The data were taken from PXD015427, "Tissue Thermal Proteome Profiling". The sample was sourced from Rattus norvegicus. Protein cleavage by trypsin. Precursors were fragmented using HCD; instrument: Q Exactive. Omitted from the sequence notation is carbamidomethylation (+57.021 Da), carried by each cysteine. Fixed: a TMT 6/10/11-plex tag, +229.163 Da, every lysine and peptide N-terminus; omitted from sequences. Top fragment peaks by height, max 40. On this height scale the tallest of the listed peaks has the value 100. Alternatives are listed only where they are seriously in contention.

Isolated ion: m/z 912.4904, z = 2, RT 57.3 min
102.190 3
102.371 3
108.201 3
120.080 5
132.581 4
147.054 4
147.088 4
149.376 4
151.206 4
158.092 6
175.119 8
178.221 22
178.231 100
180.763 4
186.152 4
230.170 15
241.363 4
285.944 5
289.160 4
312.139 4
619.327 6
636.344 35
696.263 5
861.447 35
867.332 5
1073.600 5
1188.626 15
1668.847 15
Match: SNSTLEVLDLSFNR
Posterior probability: 90%
Molecular formula: C76[13C]4H131N20[15N]O27 | Precursor mass error: +1.9 ppm | Backbone bonds with an ion: 6 of 13 | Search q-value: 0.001 | Protein: Leucine-rich repeat-containing protein 34 (Lrrc34, Q4V8D9) | Location: 271-284 | Species: Rattus norvegicus | Neutral mass: 1822.966 Da
Annotation: 861.447 [b6], 636.344 [y5], 1188.626 [b9], 230.170 [cleaved tag], 175.119 [y1], 619.327 [b4], 158.092 [y1-17], 120.080 [immonium F], 1073.600 [b8], 289.160 [y2]